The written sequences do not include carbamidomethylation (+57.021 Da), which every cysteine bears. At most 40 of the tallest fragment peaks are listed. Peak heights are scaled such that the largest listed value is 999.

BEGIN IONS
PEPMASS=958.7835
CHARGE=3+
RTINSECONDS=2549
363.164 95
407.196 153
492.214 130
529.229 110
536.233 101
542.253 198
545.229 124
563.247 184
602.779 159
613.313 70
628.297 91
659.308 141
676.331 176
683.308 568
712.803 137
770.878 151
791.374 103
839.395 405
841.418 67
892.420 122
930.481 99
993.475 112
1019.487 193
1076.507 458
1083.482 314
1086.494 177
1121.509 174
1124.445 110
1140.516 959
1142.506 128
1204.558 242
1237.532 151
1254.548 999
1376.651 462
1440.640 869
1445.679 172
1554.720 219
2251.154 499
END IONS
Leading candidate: TFNEALDTTQTVIWNGPM(+15.99)GVFEMEK (99%)
Theoretical neutral mass: 2873.3252 Da
Bonds covered: 14 of 24
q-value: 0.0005
From protein: Phosphoglycerate kinase 1, chloroplastic (PGK1, Q9LD57)
Protein positions: 382-406
Protein's organism: Arabidopsis thaliana
Observed mass: 2873.329 Da
Order taken from the database: T1-N3, D7-T8, T9-Q10, T11-I13, P17-M18, G19-V20, M23-K25
Peaks accounted for: b3 = 363.16 | y3 = 407.20 | b4 = 492.21 | y4 = 536.23 | y9 2+ = 542.25 | b5-H2O = 545.23 | b5 = 563.25 | b6-NH3 = 659.31 | b6 = 676.33 | y5 = 683.31 | y7 = 839.40 | b8 = 892.42 | y9-CH4SO = 1019.49 | y10-CH4SO = 1076.51 | y9 = 1083.48 | b10 = 1121.51 | y10 = 1140.52 | b11-H2O = 1204.56 | y11-NH3 = 1237.53 | y11 = 1254.55 | y12 = 1440.64

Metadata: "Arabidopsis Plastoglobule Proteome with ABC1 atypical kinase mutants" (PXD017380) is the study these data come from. The sample originates from Arabidopsis thaliana. Conditions of this sample: strain: Col-0; time: 2.5 weeks growth; medium: soil, 16 hour photoperiod. Cleavage enzyme: trypsin. Source instrument: Q Exactive.